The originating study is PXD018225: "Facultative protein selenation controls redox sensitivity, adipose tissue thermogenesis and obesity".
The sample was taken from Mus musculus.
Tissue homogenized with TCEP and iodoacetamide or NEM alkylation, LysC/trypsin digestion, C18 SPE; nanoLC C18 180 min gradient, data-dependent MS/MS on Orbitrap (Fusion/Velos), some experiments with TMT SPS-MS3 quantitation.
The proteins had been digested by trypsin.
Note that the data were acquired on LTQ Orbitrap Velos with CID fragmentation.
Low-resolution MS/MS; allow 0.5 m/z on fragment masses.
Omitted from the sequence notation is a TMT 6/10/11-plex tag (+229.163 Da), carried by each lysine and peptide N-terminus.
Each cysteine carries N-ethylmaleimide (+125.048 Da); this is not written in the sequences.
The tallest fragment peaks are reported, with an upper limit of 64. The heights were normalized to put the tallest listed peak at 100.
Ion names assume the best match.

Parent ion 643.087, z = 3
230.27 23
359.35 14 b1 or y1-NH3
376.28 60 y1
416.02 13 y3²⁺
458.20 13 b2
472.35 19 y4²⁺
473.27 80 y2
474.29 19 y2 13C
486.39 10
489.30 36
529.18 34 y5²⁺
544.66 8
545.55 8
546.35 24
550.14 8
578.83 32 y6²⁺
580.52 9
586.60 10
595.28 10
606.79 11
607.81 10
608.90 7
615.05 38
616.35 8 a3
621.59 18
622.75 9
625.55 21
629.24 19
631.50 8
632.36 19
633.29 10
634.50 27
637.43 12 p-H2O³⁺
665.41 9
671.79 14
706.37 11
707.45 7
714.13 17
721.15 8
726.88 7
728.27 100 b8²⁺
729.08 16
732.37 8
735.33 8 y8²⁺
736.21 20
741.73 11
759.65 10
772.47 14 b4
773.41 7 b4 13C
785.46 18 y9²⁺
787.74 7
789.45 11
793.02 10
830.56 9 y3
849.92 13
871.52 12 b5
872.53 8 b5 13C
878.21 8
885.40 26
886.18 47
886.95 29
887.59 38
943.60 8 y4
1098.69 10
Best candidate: EVWQVILKPK (high, 99%)
PTMs: only the fixed ones
Chemical formula: C84[13C]12H158N17[15N]3O20
Calculated mass: 1926.2275 Da
Matched intensity: 42%
Cleavages seen: 8 of 9
Protein match: Insulin receptor substrate 1 (Irs1, P35569)
Residues: 157-166
Organism: Mus musculus
Observed mass: 1926.239 Da
Order not fixed by the main ion series: W3-Q4